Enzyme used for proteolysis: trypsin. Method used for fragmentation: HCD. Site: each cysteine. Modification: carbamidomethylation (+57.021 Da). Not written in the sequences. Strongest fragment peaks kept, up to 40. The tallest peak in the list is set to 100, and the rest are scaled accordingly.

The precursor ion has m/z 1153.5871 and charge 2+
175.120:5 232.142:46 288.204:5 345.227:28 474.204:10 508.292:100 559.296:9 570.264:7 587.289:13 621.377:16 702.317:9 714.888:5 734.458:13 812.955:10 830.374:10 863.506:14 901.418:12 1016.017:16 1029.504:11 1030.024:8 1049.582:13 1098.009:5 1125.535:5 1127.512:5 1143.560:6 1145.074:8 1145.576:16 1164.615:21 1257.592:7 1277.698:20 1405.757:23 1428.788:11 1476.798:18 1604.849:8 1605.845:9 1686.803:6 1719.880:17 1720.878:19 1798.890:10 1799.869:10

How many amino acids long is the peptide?
19 amino acid residues.

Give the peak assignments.
y1+ = 175.12 | y2+ = 232.14 | y3+ = 345.23 | y4+ = 508.29 | y5+ = 621.38 | y6+ = 734.46 | y7+ = 863.51 | y8+ = 1049.58 | y9+ = 1164.62 | y10+ = 1277.70 | y11+ = 1405.76 | y12+ = 1476.80 | y13+ = 1604.85 | y14+ = 1719.88 | b4+ = 474.20 | b5+ = 587.29 | b6+ = 702.32 | b7+ = 830.37 | b8+ = 901.42 | b11+ = 1257.59 | b15+ = 1798.89 | b5-NH3+ = 570.26 | b10-NH3+ = 1125.54 | a5+ = 559.30 | precursor-NH3++ = 1145.07 | precursor-NH3++ isotope = 1145.58 | y13+ isotope = 1605.85 | y14+ isotope = 1720.88

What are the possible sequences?
LMDNIDQAQLDWELIYIGR (99%)

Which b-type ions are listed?
b4, b5, b6, b7, b8, b11 and b15.

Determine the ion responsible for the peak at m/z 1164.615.
The peak at m/z 1164.615 comes from y9+, that is, the last 9 residues (DWELIYIGR), charge 1+.